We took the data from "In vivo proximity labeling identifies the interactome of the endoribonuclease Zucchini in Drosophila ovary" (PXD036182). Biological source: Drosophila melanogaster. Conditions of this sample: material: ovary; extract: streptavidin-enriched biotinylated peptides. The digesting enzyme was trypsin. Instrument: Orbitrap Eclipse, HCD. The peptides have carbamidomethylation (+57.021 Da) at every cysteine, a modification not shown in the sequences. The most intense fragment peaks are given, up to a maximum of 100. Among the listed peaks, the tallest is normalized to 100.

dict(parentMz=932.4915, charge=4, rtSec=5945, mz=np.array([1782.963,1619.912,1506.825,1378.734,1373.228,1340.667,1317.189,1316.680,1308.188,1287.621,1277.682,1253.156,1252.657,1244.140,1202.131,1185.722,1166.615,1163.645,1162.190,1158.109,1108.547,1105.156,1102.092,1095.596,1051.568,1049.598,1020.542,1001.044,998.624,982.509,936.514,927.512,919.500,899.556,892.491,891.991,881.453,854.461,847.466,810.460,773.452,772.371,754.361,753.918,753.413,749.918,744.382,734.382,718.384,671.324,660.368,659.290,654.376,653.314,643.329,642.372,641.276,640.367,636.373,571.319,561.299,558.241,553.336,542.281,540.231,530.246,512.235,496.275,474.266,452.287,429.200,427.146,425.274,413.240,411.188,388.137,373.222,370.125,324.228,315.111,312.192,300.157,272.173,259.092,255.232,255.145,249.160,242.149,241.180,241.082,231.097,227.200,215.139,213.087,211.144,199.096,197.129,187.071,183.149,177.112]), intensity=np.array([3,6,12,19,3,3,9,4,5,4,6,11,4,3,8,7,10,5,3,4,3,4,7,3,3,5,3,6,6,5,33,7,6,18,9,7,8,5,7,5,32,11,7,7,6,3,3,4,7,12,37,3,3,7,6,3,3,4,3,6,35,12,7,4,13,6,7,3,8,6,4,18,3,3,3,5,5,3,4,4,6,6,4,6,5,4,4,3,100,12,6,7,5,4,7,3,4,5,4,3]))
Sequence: EEEGLITPILQTAETTFAYIKTNNLYIVSTTPR, very strong
Mods: none
Molecular formula: C168H268N40O55
Calculated monoisotopic mass: 3725.9404 Da
Error: -0.9 ppm
Explained intensity: 64%
Source protein: Adaptor protein complex 1, mu subunit (AP-1mu, O62531)
Position in protein: 42-74
Order taken from the database: G4-L5, P8-I9, P32-R33
Peak identities: y2 at 272.173 | y3 at 373.222 | y4 at 474.266 | y5 at 561.299 | y6 at 660.368 | y7 at 773.452 | y8 at 936.514 | y9 at 1049.598 | y10 at 1163.645 | y11 at 1277.682 | y12 at 1378.734 | y13 at 1506.825 | y13 2+ at 753.918 | y14 at 1619.912 | y14 2+ at 810.460 | y15 at 1782.963 | y15 2+ at 891.991 | y16 2+ at 927.512 | y17 2+ at 1001.044 | y18 2+ at 1051.568 | y19 2+ at 1102.092 | y20 2+ at 1166.615 | y21 2+ at 1202.131 | y22 2+ at 1252.657 | y23 2+ at 1316.680 | y24 2+ at 1373.228 | b2 at 259.092 | b3 at 388.137 | b5 at 558.241 | b6 at 671.324 | b7 at 772.371 | b9 at 982.509 | b10 at 1095.596 | y2-NH3 at 255.145 | y20-NH3 2+ at 1158.109 | y22-NH3 2+ at 1244.140 | b2-H2O at 241.082 | b3-H2O at 370.125 | b4-H2O at 427.146 | b5-H2O at 540.231 | b6-H2O at 653.314 | b7-H2O at 754.361 | a2 at 231.097 | a5 at 530.246 | a6 at 643.329 | a7 at 744.382 | int. PI-CO at 183.149 | int. EG at 187.071 | int. IT-H2O at 197.129 | int. PI at 211.144 | int. IT at 215.139 | int. LQ at 242.149 | int. EGL at 300.157 | int. ITP at 312.192 | int. PIL at 324.228 | int. EGLI at 413.240 | int. LITP at 425.274 | int. EEGL at 429.200 | int. PILQ at 452.287 | int. PILQT at 553.336 | y15 2+ 13C at 892.491 | y23 2+ 13C at 1317.189